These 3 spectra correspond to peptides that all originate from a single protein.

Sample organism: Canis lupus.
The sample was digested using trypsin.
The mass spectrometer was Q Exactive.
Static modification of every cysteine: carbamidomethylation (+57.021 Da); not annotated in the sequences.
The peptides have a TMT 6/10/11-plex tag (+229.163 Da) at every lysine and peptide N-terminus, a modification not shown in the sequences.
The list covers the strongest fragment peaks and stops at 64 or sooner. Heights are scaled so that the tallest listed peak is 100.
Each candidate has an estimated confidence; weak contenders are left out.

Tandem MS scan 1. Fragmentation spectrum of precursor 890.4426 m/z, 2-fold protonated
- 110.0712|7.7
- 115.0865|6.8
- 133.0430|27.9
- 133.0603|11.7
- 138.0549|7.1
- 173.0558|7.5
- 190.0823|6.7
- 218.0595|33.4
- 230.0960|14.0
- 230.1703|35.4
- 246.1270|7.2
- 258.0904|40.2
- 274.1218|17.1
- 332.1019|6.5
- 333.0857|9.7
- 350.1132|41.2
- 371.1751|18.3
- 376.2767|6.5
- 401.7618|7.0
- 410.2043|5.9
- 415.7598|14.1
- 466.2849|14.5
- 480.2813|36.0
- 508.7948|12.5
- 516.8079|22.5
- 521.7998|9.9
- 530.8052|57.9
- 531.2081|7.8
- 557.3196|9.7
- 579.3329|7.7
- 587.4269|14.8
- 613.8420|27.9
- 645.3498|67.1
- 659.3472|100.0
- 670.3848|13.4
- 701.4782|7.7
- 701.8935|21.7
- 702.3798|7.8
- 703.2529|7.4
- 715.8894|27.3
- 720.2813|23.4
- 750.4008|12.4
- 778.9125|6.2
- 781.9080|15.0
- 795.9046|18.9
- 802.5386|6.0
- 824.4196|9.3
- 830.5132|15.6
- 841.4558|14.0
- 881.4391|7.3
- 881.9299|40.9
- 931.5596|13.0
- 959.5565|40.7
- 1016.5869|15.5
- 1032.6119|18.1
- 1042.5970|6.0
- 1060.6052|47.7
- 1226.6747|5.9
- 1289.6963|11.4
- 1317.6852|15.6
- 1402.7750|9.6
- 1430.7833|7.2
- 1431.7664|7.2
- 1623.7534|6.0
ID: KNEETPCICGN
Estimated confidence: 0.99
Explained peaks:
  133.0430 immonium C(cam)
  133.0603 y(1)
  173.0558 y(2)-NH3
  190.0823 y(2)
  218.0595 int(CG)
  230.0960 int(PC-CO)
  230.1703 intact tag
  246.1270 int(CI-CO)
  258.0904 int(PC)
  274.1218 int(CI)
  332.1019 y(3)-H2O
  333.0857 y(3)-NH3
  350.1132 y(3)
  371.1751 int(PCI)
  521.7998 b(5)-H2O²⁺
  530.8052 b(5)²⁺
  531.2081 int(PCIC)
  579.3329 b(6)²⁺
  587.4269 b(1)
  659.3472 b(7)²⁺
  701.4782 b(2)
  703.2529 y(6)-NH3
  715.8894 b(8)²⁺
  720.2813 y(6)
  795.9046 b(9)²⁺
  824.4196 b(10)²⁺
  830.5132 b(3)
  881.4391 precursor-H2O²⁺
  881.9299 precursor-NH3²⁺
  931.5596 a(4)
  959.5565 b(4)
  1032.6119 a(5)
  1042.5970 b(5)-H2O
  1060.6052 b(5)
  1289.6963 a(7)
  1317.6852 b(7)
  1402.7750 a(8)
  1430.7833 b(8)

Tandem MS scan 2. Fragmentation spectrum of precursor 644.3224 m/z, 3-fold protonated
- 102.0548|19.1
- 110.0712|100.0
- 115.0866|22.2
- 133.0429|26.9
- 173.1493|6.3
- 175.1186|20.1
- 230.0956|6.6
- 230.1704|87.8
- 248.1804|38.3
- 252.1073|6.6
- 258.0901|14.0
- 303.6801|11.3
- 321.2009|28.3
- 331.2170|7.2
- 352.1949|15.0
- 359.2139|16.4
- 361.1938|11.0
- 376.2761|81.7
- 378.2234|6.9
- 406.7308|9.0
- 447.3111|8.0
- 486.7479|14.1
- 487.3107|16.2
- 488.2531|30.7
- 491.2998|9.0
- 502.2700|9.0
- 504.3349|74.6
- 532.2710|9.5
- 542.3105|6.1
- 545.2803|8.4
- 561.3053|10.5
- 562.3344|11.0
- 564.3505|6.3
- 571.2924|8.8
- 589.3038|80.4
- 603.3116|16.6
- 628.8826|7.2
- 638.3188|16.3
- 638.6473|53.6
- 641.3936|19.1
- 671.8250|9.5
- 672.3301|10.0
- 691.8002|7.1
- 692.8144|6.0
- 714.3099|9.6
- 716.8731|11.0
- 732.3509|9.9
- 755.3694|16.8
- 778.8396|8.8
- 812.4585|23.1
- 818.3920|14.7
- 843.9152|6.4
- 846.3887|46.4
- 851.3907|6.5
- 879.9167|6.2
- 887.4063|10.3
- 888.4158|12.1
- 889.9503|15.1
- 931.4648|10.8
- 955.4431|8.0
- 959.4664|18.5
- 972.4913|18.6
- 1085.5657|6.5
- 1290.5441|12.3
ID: EETPCICGNHQK
Estimated confidence: 0.99
Explained peaks:
  102.0548 immonium E
  110.0712 immonium H
  133.0429 immonium C(cam)
  230.0956 int(PC-CO)
  230.1704 intact tag
  252.1073 int(NH)
  258.0901 int(PC)
  321.2009 y(3)²⁺
  331.2170 a(1)
  359.2139 b(1)
  376.2761 y(1)
  378.2234 y(4)²⁺
  406.7308 y(5)²⁺
  486.7479 y(6)²⁺
  487.3107 y(2)-NH3
  488.2531 b(2)
  504.3349 y(2)
  561.3053 a(3)
  571.2924 b(3)-H2O
  589.3038 b(3)
  638.3188 precursor-H2O³⁺
  638.6473 precursor-NH3³⁺
  641.3936 y(3)
  671.8250 y(9)²⁺
  672.3301 y(9)²⁺ M+1
  714.3099 b(10)²⁺
  812.4585 y(5)
  818.3920 a(5)
  846.3887 b(5)
  959.4664 b(6)
  972.4913 y(6)
  1085.5657 y(7)

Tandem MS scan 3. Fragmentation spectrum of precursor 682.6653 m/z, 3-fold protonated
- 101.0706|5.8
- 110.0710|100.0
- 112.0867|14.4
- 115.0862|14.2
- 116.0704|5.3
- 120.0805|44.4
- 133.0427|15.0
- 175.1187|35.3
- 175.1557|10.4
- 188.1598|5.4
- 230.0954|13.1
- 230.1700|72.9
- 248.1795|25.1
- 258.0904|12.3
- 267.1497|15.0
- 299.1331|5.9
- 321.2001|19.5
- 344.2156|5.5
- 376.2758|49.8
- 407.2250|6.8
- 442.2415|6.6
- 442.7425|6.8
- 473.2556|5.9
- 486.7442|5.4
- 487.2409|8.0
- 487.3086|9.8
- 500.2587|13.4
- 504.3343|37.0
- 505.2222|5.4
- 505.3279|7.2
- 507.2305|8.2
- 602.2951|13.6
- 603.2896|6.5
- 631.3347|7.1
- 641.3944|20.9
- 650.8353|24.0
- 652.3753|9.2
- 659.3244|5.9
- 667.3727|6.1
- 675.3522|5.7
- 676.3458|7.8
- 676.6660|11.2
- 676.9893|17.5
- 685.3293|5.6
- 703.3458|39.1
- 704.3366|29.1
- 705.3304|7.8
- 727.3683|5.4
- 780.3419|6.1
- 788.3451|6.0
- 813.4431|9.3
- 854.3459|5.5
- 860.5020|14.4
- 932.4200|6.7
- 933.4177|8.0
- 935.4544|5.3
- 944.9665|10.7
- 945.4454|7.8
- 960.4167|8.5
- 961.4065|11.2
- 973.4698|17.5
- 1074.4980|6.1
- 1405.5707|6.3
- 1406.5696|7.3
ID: NEETPCICGN(deam)HQK
Estimated confidence: 0.98
Explained peaks:
  101.0706 immonium Q
  110.0710 immonium H
  133.0427 immonium C(cam)
  230.0954 int(PC-CO)
  230.1700 intact tag
  258.0904 int(PC)
  321.2001 y(3)²⁺
  344.2156 b(1)
  376.2758 y(1)
  407.2250 y(5)²⁺
  473.2556 b(2)
  487.2409 y(6)²⁺
  487.3086 y(2)-NH3
  504.3343 y(2)
  602.2951 b(3)
  641.3944 y(3)
  675.3522 a(4)
  676.6660 precursor-H2O³⁺
  676.9893 precursor-NH3³⁺
  685.3293 b(4)-H2O
  703.3458 b(4)
  813.4431 y(5)
  960.4167 b(6)
  973.4698 y(6)

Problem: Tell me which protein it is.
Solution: Pregnancy zone protein-like (LOC611458, A0A8P0NTM6).

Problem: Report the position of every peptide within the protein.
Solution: KNEETPCICGN (844-854), NEETPCICGNHQK (845-857), EETPCICGNHQK (846-857).

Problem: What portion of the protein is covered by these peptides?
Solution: 14 of 1478 residues (1%).